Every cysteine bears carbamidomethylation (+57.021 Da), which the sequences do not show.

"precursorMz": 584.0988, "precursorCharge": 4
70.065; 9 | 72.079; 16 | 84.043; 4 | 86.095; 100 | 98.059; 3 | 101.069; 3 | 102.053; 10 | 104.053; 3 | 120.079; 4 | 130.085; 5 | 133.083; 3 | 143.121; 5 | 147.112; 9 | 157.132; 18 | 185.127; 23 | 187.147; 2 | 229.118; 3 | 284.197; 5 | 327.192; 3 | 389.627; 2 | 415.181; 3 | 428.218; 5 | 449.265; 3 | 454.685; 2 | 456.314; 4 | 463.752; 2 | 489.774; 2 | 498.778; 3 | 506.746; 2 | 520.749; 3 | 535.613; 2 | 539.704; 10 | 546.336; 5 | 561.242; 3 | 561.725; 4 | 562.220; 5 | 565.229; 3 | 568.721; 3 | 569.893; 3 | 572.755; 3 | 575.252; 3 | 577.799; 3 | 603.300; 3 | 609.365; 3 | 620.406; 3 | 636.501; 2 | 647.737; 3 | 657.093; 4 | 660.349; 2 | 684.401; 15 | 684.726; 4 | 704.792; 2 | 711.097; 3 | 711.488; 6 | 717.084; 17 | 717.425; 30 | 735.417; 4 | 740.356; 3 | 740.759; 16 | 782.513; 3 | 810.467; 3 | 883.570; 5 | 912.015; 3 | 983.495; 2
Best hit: IAVARPPFADGIEITAVRPIVK
Certainty: highly likely, 90%
Mods: none
Elemental formula: C108H181N29O28
Calculated mass: 2332.3631 Da
Explained intensity: 66%
Observed mass: 2332.366 Da
Order not shown by the fragments: A4-R5, P6-I14, V17-R18, P19-V21
What each peak is:
147.112 y1
456.314 y4
711.488 y6
782.513 y7
883.570 y8
912.015 y17(2+)
717.084 y20(3+)
740.759 y21(3+)
185.127 b2
284.197 b3
130.085 y1-NH3
660.349 b13-H2O(2+)
157.132 a2
415.181 int. DGIE
70.065 Imm-P
72.079 Imm-V
84.043 Imm-E-H2O
86.095 Imm-L/I
102.053 Imm-E
120.079 Imm-F
717.425 y20(3+) iso1

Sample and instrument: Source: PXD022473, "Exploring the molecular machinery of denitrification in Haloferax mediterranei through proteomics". Material from Haloferax mediterranei ATCC 33500 was analysed. Sample details: strain: R-4 (ATCC 33500); material: membrane fraction (detergent micelles); genotype: wild type; treatment: anaerobic with 50 mM nitrate (denitrifying); time: 6 days anaerobic incubation; medium: 20% salt water with 0.5% yeast extract; extract: Triton X-100 solubilised membrane proteins; method: reversed-phase peptide LC, positive ESI QTOF, Auto MS/MS. Cleaved with trypsin. These are CID spectra.